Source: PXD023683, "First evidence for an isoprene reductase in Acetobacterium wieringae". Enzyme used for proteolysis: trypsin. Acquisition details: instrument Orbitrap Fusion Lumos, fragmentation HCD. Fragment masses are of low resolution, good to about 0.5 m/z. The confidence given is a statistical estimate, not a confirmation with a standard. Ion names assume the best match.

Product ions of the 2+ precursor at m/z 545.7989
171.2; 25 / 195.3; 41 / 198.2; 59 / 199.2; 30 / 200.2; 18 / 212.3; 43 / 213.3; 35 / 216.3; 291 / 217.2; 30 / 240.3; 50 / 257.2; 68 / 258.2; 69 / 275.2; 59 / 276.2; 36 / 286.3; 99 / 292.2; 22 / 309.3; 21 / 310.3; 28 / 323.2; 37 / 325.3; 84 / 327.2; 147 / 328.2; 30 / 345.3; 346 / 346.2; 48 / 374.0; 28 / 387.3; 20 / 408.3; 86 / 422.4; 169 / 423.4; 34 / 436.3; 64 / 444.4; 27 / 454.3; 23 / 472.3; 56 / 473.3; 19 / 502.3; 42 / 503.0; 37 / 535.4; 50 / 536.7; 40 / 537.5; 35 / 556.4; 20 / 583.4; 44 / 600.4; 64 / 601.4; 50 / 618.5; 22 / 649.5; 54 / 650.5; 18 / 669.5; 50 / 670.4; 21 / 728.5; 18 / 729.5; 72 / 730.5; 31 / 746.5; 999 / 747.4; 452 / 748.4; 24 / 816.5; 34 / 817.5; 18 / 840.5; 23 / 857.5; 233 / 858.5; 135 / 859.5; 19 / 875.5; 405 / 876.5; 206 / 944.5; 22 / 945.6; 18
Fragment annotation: [(275.2, "y2+"), (422.4, "y3+"), (535.4, "y4+"), (649.5, "y5+"), (325.3, "y5++"), (746.5, "y6+"), (875.5, "y7+"), (502.3, "y8++"), (216.3, "b2+"), (345.3, "b3+"), (556.4, "b5+"), (669.5, "b6+"), (816.5, "b7+"), (944.5, "b8+"), (257.2, "y2-H2O+"), (258.2, "y2-NH3+"), (729.5, "y6-NH3+"), (857.5, "y7-H2O+"), (198.2, "b2-H2O+"), (327.2, "b3-H2O+"), (423.4, "y3+ isotope"), (650.5, "y5+ isotope"), (670.4, "b6+ isotope"), (730.5, "y6-NH3+ isotope"), (747.4, "y6+ isotope"), (817.5, "b7+ isotope"), (876.5, "y7+ isotope")]
Proposed sequence: SKEPNIFQK
Match confidence: firm
Mods: none | Chemical formula: C49H79N13O15 | Calculated mass: 1089.5819 Da | Error: +1.3 ppm | Share of listed intensity explained: 74% | Measured neutral mass: 1089.583 Da | Order not shown by the fragments: none